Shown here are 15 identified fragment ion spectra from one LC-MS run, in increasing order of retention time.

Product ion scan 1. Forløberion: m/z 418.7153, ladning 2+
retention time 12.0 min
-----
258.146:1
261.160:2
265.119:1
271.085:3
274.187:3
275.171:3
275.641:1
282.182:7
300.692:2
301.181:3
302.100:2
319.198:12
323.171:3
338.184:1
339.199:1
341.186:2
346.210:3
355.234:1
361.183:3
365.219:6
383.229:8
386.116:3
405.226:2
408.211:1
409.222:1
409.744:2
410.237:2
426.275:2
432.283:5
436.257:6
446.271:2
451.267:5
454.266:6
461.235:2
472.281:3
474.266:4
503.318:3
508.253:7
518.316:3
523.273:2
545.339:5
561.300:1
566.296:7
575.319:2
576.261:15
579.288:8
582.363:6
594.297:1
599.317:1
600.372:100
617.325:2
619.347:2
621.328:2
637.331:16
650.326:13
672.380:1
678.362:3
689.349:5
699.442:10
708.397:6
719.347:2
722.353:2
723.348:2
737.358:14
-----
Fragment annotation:
  361.183 y(3)
  508.253 y(4)
  579.288 y(5)
  650.326 y(6)
  737.358 y(7)
  258.146 b(3)
  719.347 y(7)-H2O
Leading candidate: VSAAFADR
Confidence in the match: probable, 90%
PTMs: none | Formula: C36H57N11O12 | Neutral mass: 835.416 Da | Order not shown by the fragments: A6-R8
Another precursor seems to contribute: HVPALTAK [z=2] - y(3) 319.198, b(4) 405.226, y(4) 432.283, y(5) 503.318, y(6) 600.372, y(7) 699.442

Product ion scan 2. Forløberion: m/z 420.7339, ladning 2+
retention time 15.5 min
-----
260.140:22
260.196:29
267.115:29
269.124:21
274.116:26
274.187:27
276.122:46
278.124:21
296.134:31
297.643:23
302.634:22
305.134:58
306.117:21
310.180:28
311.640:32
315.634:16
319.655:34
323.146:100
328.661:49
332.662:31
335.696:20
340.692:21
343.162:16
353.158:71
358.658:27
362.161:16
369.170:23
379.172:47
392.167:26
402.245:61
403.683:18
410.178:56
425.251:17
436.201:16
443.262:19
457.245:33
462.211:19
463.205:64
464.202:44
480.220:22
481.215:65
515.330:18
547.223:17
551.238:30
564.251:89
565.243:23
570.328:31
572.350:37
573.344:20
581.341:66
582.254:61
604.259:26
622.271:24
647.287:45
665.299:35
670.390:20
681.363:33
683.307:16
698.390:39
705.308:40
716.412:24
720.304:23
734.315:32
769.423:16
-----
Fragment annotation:
  310.180 y(2)
  457.245 y(3)
  570.328 y(4)
  698.390 y(5)
  769.423 y(6)
  681.363 y(5)-NH3
Leading candidate: AAQIFYK
Confidence in the match: probable, 90%
PTMs: none | Formula: C41H61N9O10 | Neutral mass: 839.453 Da | Order not shown by the fragments: Y6-K7

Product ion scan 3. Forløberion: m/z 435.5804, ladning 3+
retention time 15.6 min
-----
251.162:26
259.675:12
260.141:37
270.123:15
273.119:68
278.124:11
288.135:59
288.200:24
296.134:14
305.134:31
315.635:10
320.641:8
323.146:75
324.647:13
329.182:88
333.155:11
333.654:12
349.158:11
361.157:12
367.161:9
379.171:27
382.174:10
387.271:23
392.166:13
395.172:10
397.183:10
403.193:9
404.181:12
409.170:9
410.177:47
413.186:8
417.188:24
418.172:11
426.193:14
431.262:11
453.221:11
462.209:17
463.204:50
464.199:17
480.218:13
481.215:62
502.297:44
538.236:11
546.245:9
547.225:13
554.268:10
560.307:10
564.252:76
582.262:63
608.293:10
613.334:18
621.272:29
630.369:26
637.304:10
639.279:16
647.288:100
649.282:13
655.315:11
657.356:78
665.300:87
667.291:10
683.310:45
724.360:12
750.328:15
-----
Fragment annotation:
  288.200 y(2)
  387.271 y(3)
  502.297 y(4)
  630.369 y(5)
  613.334 y(5)-NH3
Leading candidate: KKAAFEQDVLR
Confidence in the match: probable, 90%
PTMs: none | Formula: C58H97N17O17 | Neutral mass: 1303.719 Da | Order not shown by the fragments: K1-E6, L10-R11

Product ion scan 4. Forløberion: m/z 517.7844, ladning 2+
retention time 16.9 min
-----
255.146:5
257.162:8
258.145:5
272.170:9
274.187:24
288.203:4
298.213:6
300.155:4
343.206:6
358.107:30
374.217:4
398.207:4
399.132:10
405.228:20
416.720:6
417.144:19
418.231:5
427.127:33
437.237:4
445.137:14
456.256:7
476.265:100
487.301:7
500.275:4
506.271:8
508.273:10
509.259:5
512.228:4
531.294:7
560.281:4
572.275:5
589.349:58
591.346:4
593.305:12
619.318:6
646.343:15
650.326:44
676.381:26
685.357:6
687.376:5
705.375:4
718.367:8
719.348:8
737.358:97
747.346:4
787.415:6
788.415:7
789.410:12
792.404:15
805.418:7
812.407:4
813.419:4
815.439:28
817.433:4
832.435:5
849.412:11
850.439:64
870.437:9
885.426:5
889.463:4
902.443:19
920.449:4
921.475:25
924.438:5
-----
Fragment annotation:
  272.170 y(2)
  343.206 y(3)
  506.271 y(4)
  593.305 y(5)
  650.326 y(6)
  737.358 y(7)
  850.439 y(8)
  921.475 y(9)
  298.213 b(3)
  255.146 y(2)-NH3
  719.348 y(7)-H2O
  832.435 y(8)-H2O
  416.720 y(8)-H2O(2+)
  258.145 int LSG
Leading candidate: LALSGSYAPR
Confidence in the match: confident, 99%
PTMs: none | Formula: C46H75N13O14 | Neutral mass: 1033.554 Da | Order not shown by the fragments: P9-R10

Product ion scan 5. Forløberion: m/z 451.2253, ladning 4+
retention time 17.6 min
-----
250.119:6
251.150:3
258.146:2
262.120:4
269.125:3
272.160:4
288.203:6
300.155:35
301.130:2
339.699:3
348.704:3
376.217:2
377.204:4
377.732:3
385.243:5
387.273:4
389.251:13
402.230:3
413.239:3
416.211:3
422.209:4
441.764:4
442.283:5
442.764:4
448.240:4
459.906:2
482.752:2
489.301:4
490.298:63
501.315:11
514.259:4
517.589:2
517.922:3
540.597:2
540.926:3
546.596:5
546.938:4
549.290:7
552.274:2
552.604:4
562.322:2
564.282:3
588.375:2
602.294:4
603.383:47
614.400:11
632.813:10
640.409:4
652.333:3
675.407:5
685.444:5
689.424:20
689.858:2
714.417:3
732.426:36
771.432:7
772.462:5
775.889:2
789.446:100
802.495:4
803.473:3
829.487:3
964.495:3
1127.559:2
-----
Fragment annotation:
  377.204 y(3)
  448.240 y(4)
  549.290 y(5)
  964.495 y(9)
  482.752 y(9)(2+)
  1127.559 y(10)
  564.282 y(10)(2+)
  632.813 y(11)(2+)
  422.209 y(11)(3+)
  459.906 y(12)(3+)
  514.259 y(13)(3+)
  552.274 y(14)(3+)
  262.120 b(2)
  258.146 y(2)-H2O
  552.604 y(14)(3+)+i
Leading candidate: FNYLHYTADKTATEK
Confidence in the match: probable, 90%
PTMs: none | Formula: C82H120N20O26 | Neutral mass: 1800.872 Da | Order not shown by the fragments: T7-K10, T13-K15
Another precursor seems to contribute: LGEITTLR [z=2] - y(2) 288.203, b(3) 300.155, y(3) 389.251, b(4) 413.239, y(4) 490.298, y(5) 603.383, y(6) 732.426, y(7) 789.446

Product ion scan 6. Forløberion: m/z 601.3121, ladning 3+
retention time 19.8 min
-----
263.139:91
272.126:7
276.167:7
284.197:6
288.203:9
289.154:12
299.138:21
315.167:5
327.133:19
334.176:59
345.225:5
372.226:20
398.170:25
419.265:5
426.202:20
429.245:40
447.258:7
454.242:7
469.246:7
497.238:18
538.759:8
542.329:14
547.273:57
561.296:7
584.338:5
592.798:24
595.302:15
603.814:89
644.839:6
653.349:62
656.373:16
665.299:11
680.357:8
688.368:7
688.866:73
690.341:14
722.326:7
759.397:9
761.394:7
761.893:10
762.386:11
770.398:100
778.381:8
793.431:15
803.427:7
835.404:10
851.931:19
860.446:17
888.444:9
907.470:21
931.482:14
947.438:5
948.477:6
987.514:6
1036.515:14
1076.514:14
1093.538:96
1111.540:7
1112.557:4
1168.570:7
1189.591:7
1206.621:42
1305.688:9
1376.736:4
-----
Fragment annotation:
  372.226 y(3)
  429.245 y(4)
  542.329 y(5)
  656.373 y(6)
  793.431 y(7)
  907.470 y(8)
  454.242 y(8)(2+)
  1036.515 y(9)
  1093.538 y(10)
  547.273 y(10)(2+)
  1206.621 y(11)
  603.814 y(11)(2+)
  1305.688 y(12)
  653.349 y(12)(2+)
  1376.736 y(13)
  688.866 y(13)(2+)
  770.398 y(14)(2+)
  851.931 y(15)(2+)
  263.139 b(2)
  426.202 b(3)
  497.238 b(4)
  1076.514 y(10)-NH3
  538.759 y(10)-NH3(2+)
  1189.591 y(11)-NH3
  644.839 y(12)-NH3(2+)
  680.357 y(13)-NH3(2+)
  761.394 y(14)-H2O(2+)
  761.893 y(14)-NH3(2+)
  469.246 a(4)
  284.197 int AVI
  299.138 int YY-CO
  327.133 int YY
  334.176 int YAV
  398.170 int YYA
  447.258 int YAVI
Leading candidate: VYYAVIGENHNLGPQK
Confidence in the match: confident, 99%
PTMs: none | Formula: C82H124N22O24 | Neutral mass: 1800.914 Da | Order not shown by the fragments: P14-K16

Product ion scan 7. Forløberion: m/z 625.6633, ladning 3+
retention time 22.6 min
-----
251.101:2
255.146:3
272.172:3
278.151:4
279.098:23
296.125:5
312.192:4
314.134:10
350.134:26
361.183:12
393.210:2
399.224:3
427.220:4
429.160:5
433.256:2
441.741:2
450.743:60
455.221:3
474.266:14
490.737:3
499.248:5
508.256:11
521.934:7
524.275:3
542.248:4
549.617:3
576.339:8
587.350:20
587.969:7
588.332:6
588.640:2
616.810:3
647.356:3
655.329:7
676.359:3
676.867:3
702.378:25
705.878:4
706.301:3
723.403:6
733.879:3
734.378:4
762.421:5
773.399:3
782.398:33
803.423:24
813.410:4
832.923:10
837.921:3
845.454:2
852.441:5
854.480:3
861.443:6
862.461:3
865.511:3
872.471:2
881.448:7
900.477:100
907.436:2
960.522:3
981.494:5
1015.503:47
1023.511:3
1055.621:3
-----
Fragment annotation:
  576.339 y(6)
  723.403 y(7)
  852.441 y(8)
  981.494 y(9)
  676.359 y(12)(2+)
  733.879 y(13)(2+)
  782.398 y(14)(2+)
  521.934 y(14)(3+)
  832.923 y(15)(2+)
  881.448 y(16)(2+)
  587.969 y(16)(3+)
  312.192 b(3)
  524.275 b(5)
  773.399 y(14)-H2O(2+)
  676.867 y(12)(2+)+i
  734.378 y(13)(2+)+i
Leading candidate: LPTPDLEKEEFGTATVK
Confidence in the match: probable, 90%
PTMs: none | Formula: C84H135N19O29 | Neutral mass: 1873.968 Da | Order not shown by the fragments: L6-K8, G12-K17
Another precursor seems to contribute: AYDPTDLIDAR [z=2] - b(3) 350.134, y(3) 361.183, y(4) 474.266, y(5) 587.350, y(6) 702.378, y(7) 803.423, y(8) 900.477, y(9) 1015.503

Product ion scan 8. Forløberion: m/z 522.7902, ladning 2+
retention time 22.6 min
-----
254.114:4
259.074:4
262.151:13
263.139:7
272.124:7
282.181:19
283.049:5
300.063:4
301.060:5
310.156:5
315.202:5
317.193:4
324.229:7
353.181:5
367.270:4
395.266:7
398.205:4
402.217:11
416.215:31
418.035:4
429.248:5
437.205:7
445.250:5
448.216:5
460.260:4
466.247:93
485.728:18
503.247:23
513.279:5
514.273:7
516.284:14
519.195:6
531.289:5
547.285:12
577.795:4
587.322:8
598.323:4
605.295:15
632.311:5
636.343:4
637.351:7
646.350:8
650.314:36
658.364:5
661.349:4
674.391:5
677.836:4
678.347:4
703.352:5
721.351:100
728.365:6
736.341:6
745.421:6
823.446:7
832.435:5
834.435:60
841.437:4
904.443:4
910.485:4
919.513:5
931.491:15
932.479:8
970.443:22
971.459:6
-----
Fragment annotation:
  416.215 y(4)
  503.247 y(5)
  650.314 y(6)
  721.351 y(7)
  834.435 y(8)
  931.491 y(9)
  466.247 y(9)(2+)
  324.229 b(3)
  395.266 b(4)
  398.205 y(4)-H2O
  367.270 a(4)
  514.273 precursor-NH3(2+)
  282.181 int PIA
  429.248 int PIAF
  516.284 int PIAFS
Leading candidate: LPIAFSPDGK
Confidence in the match: confident, 99%
PTMs: none | Formula: C49H77N11O14 | Species: Myxococcus xanthus | Neutral mass: 1043.566 Da | Order not shown by the fragments: P7-K10
Another precursor seems to contribute: NVEAALPHMPTMEK [z=3] - b(6) 598.323, y(5) 605.295, y(6) 736.341, b(8) 832.435, y(8) 970.443

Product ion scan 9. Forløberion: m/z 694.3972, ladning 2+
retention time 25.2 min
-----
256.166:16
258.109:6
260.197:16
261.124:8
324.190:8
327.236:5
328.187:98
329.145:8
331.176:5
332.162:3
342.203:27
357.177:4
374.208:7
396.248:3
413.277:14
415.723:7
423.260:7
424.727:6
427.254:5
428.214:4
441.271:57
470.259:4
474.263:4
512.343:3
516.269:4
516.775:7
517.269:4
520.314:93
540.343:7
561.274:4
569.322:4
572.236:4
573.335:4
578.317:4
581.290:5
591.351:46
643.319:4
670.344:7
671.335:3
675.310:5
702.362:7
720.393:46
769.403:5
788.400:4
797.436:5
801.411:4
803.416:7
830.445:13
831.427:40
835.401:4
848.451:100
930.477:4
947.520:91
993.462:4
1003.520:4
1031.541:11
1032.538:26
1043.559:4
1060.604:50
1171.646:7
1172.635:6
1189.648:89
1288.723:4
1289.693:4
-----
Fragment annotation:
  260.197 y(2)
  423.260 y(3)
  520.314 y(4)
  591.351 y(5)
  720.393 y(6)
  848.451 y(7)
  424.727 y(7)(2+)
  947.520 y(8)
  474.263 y(8)(2+)
  1060.604 y(9)
  1189.648 y(10)
  1288.723 y(11)
  328.187 b(3)
  441.271 b(4)
  540.343 b(5)
  797.436 b(7)
  830.445 y(7)-H2O
  831.427 y(7)-NH3
  415.723 y(7)-H2O(2+)
  1171.646 y(10)-H2O
  413.277 a(4)
  512.343 a(5)
  258.109 int QE
  261.124 int PY
  324.190 int VEL-H2O
  329.145 int QEA
  332.162 int APY
  342.203 int VEL
  357.177 int VQE
  374.208 int PYL
  428.214 int VQEA
  470.259 int ELVQ
Leading candidate: VVELVQEAPYLK
Confidence in the match: confident, 99%
PTMs: none | Formula: C65H106N14O19 | Neutral mass: 1386.780 Da | Order not shown by the fragments: L11-K12

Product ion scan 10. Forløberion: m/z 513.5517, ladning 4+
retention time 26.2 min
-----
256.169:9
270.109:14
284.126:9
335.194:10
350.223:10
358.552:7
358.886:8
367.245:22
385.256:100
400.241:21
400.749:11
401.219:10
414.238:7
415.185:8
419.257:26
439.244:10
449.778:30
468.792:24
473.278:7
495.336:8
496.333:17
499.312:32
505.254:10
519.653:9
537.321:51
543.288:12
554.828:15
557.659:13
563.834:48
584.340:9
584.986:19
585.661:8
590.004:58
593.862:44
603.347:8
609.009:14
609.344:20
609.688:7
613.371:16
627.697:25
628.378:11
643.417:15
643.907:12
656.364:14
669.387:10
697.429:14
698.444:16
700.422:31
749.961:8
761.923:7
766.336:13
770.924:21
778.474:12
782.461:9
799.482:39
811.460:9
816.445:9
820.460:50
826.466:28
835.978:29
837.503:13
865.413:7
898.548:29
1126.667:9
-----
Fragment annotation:
  473.278 y(4)
  799.482 y(7)
  400.241 y(7)(2+)
  898.548 y(8)
  449.778 y(8)(2+)
  499.312 y(9)(2+)
  1126.667 y(10)
  563.834 y(10)(2+)
  613.371 y(11)(2+)
  770.924 y(14)(2+)
  820.460 y(15)(2+)
  590.004 y(16)(3+)
  627.697 y(17)(3+)
  697.429 b(7)
  826.466 b(8)
  782.461 y(7)-NH3
  554.828 y(10)-H2O(2+)
  669.387 y(12)-NH3(2+)
  761.923 y(14)-H2O(2+)
  811.460 y(15)-H2O(2+)
  256.169 int VVG
  367.245 int LRP
  414.238 int KVGE
  415.185 int VGEE
Leading candidate: GIIKVGEEVEVVGLRPTQK
Confidence in the match: confident, 99%
PTMs: none | Formula: C91H159N25O28 | Neutral mass: 2050.178 Da | Order not shown by the fragments: G1-I2, G6-E7, G13-R15, P16-K19

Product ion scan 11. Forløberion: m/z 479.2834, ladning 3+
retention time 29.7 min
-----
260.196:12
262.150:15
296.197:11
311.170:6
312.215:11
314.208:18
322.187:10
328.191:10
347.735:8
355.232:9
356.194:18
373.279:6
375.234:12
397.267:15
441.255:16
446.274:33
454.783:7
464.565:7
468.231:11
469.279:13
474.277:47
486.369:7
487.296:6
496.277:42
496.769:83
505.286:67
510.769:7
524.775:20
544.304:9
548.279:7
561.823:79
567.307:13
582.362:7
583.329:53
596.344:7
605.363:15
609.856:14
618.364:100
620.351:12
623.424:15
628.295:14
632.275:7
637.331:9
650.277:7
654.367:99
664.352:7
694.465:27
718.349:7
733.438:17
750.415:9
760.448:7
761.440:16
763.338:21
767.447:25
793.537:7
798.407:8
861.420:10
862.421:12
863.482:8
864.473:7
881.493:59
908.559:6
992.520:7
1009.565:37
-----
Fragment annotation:
  262.150 y(2)
  375.234 y(3)
  446.274 y(4)
  583.329 y(5)
  654.367 y(6)
  767.447 y(7)
  881.493 y(8)
  441.255 y(8)(2+)
  1009.565 y(9)
  505.286 y(9)(2+)
  561.823 y(10)(2+)
  618.364 y(11)(2+)
  314.208 b(3)
  637.331 y(6)-NH3
  750.415 y(7)-NH3
  863.482 y(8)-H2O
  864.473 y(8)-NH3
  992.520 y(9)-NH3
  496.277 y(9)-H2O(2+)
  496.769 y(9)-NH3(2+)
  609.856 y(11)-NH3(2+)
  296.197 b(3)-H2O
  322.187 int IAH
  355.232 int LLQ
  356.194 int LQN
  469.279 int LLQN
Leading candidate: TVLLQNIAHAISR
Confidence in the match: confident, 99%
PTMs: none | Formula: C63H110N20O18 | Species: Myxococcus xanthus | Neutral mass: 1434.828 Da | Order not shown by the fragments: T1-V2, S12-R13

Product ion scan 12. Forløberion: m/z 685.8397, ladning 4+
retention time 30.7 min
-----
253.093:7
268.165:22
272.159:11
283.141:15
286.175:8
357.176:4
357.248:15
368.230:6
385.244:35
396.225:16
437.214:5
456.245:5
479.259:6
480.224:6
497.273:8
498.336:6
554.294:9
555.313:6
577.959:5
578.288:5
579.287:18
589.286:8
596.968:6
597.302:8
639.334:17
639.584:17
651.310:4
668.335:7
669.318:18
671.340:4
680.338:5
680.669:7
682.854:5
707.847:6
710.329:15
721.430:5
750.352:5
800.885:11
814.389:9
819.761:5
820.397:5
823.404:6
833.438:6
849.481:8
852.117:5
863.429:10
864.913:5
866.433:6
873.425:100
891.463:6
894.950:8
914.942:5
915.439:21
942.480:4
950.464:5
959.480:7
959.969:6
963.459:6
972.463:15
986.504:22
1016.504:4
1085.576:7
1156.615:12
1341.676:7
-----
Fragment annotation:
  750.352 y(6)
  863.429 y(7)
  1341.676 y(11)
  671.340 y(11)(2+)
  866.433 y(15)(2+)
  577.959 y(15)(3+)
  894.950 y(16)(2+)
  596.968 y(16)(3+)
  959.480 y(17)(2+)
  253.093 b(2)
  480.224 b(4)
  579.287 b(5)
  710.329 b(6)
  823.404 b(7)
  814.389 b(15)(2+)
  950.464 y(17)-H2O(2+)
  578.288 y(15)(3+)+i
  597.302 y(16)(3+)+i
Leading candidate: HDVQVMIEGPGHVPMHLIQENMTK
Confidence in the match: probable, 90%
PTMs: none | Formula: C118H190N34O35S3 | Species: Myxococcus xanthus | Neutral mass: 2739.330 Da | Order not shown by the fragments: H1-D2, V3-Q4, P10-V13, P14-M15, H16-L17, Q19-K24

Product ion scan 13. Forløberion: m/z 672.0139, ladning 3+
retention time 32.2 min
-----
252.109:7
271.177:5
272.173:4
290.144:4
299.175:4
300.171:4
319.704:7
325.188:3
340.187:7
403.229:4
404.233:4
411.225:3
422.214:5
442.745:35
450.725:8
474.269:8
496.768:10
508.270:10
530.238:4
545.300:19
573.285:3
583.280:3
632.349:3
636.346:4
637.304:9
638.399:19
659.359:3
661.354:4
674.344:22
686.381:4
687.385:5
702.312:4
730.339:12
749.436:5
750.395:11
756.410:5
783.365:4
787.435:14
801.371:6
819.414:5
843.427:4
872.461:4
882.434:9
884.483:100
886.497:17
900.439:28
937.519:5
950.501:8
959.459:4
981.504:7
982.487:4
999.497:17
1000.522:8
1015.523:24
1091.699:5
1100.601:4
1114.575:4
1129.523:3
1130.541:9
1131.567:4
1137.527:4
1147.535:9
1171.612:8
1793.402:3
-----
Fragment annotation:
  290.144 y(2)
  403.229 y(3)
  474.269 y(4)
  545.300 y(5)
  674.344 y(6)
  787.435 y(7)
  884.483 y(8)
  442.745 y(8)(2+)
  1015.523 y(9)
  508.270 y(9)(2+)
  1114.575 y(10)
  1171.612 y(11)
  750.395 y(14)(2+)
  730.339 b(8)
  843.427 b(9)
  900.439 b(10)
  999.497 b(11)
  1130.541 b(12)
  325.188 b(4)-H2O
  882.434 b(10)-H2O
  981.504 b(11)-H2O
  982.487 b(11)-NH3
  340.187 int PLE
  411.225 int PLEA
Leading candidate: VVGSDGSQLGVMPLEAALDR
Confidence in the match: confident, 99%
PTMs: none | Formula: C85H144N24O30S | Species: Myxococcus xanthus | Neutral mass: 2013.020 Da | Order not shown by the fragments: V1-G6, S7-Q8, D19-R20

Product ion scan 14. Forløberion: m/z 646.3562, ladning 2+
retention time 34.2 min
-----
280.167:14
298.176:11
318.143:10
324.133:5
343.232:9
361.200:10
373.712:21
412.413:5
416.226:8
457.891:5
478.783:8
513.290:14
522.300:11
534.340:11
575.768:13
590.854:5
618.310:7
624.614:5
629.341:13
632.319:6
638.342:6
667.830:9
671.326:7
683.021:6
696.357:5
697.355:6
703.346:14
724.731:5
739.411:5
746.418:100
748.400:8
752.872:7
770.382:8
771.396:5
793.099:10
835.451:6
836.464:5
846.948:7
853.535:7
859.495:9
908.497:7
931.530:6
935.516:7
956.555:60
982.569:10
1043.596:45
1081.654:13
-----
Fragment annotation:
  534.340 y(4)
  746.418 y(6)
  373.712 y(6)(2+)
  859.495 y(7)
  956.555 y(8)
  478.783 y(8)(2+)
  1043.596 y(9)
  522.300 y(9)(2+)
  513.290 y(9)-H2O(2+)
  318.143 b(3)-H2O
  280.167 int SPL-H2O
  298.176 int SPL
Leading candidate: FTSPLPDVLFR
Confidence in the match: confident, 99%
PTMs: none | Formula: C62H94N14O16 | Neutral mass: 1290.698 Da | Order not shown by the fragments: F1-T2, P6-D7, V8-R11
Another precursor seems to contribute: AHDYALVHQDIAAVVEASRPVPVK [z=4] - b(3) 324.133, y(3) 343.232, b(7) 770.382, y(9) 982.569

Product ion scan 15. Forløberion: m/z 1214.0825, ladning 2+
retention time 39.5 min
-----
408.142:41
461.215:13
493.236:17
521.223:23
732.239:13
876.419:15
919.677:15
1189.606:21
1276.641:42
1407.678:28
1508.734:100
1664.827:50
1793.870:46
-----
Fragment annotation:
  1189.606 y(11)
  1276.641 y(12)
  1407.678 y(13)
  1508.734 y(14)
  1664.827 y(16)
  1793.870 y(17)
  408.142 b(3)
  521.223 b(4)
Leading candidate: YEDIIEGVTMSEALDEVTGLSR
Confidence in the match: probable, 90%
PTMs: none | Formula: C103H167N25O40S | Species: Myxococcus xanthus | Neutral mass: 2426.150 Da | Order not shown by the fragments: Y1-D3, G7-V8, E12-R22

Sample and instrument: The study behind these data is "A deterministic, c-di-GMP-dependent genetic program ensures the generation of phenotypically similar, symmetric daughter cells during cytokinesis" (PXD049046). Taxonomy: Myxococcus xanthus. The study asks how the diguanylate cyclase DmxA is recruited to the cell division site in Myxococcus xanthus and how its cytokinesis-timed c-di-GMP burst yields phenotypically similar daughter cells. Proximity labelling with miniTurbo-tagged baits (DmxA, FtsK) versus an sfGFP-miniTurbo control was used in cephalexin-treated cells to find divisome partners. Sample conditions: material: cells; treatment: biotin 100 µM and cephalexin 35 µg/ml; time: 4 h; medium: 1% CTT liquid medium; extract: streptavidin enrichment of biotinylated proteins, on-bead tryptic digest. Protease: trypsin. The mass spectrometer used was Orbitrap Exploris 480, with HCD as the fragmentation method.